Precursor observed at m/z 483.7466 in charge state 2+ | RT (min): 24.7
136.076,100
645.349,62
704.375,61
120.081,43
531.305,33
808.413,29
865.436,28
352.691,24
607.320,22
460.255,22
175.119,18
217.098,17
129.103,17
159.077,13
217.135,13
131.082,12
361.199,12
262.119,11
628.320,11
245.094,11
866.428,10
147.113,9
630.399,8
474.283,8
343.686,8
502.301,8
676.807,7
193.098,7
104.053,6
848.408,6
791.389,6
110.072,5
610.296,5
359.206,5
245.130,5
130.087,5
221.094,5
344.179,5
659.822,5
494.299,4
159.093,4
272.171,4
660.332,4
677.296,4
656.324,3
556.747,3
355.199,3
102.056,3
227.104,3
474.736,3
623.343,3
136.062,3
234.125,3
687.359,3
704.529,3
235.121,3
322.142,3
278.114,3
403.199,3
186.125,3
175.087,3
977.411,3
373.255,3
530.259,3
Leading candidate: TGYNGLWR
Chance of being right: 0.99
Explained intensity: 48%
Annotated peaks:
136.076,100 (immonium Y)
645.349,62 (y5)
704.375,61 (unassigned)
120.081,43 (unassigned)
531.305,33 (y4)
808.413,29 (y6)
865.436,28 (y7)
352.691,24 (unassigned)
607.320,22 (unassigned)
460.255,22 (unassigned)
175.119,18 (y1)
217.098,17 (unassigned)
129.103,17 (unassigned)
159.077,13 (b2)
217.135,13 (unassigned)
131.082,12 (a2)
361.199,12 (y2)
262.119,11 (unassigned)
628.320,11 (y5-NH3)
245.094,11 (unassigned)
866.428,10 (unassigned)
147.113,9 (unassigned)
630.399,8 (unassigned)
474.283,8 (y3)
343.686,8 (unassigned)
502.301,8 (unassigned)
676.807,7 (unassigned)
193.098,7 (internal-GY-CO)
104.053,6 (unassigned)
848.408,6 (y7-NH3)
791.389,6 (y6-NH3)
110.072,5 (unassigned)
610.296,5 (unassigned)
359.206,5 (unassigned)
245.130,5 (unassigned)
130.087,5 (unassigned)
221.094,5 (internal-GY)
344.179,5 (unassigned)
659.822,5 (unassigned)
494.299,4 (unassigned)
159.093,4 (immonium W)
272.171,4 (unassigned)
660.332,4 (unassigned)
677.296,4 (unassigned)
656.324,3 (unassigned)
556.747,3 (unassigned)
355.199,3 (unassigned)
102.056,3 (unassigned)
227.104,3 (unassigned)
474.736,3 (p-H2O^2)
623.343,3 (unassigned)
136.062,3 (unassigned)
234.125,3 (unassigned)
687.359,3 (unassigned)
704.529,3 (unassigned)
235.121,3 (unassigned)
322.142,3 (b3)
278.114,3 (internal-YN)
403.199,3 (unassigned)
186.125,3 (unassigned)
175.087,3 (unassigned)
977.411,3 (unassigned)
373.255,3 (unassigned)
530.259,3 (unassigned)

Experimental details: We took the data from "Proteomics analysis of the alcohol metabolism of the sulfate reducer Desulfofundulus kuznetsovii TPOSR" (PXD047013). Sample organism: Desulfofundulus sp. TPOSR. Experimental condition: strain: TPOSR (DSM 110707); genome: GCF_011393055.1; material: cells; treatment: lactate (20 mM) as electron donor; time: mid-exponential phase. Enzyme: trypsin. Acquisition: HCD on Orbitrap Exploris 480.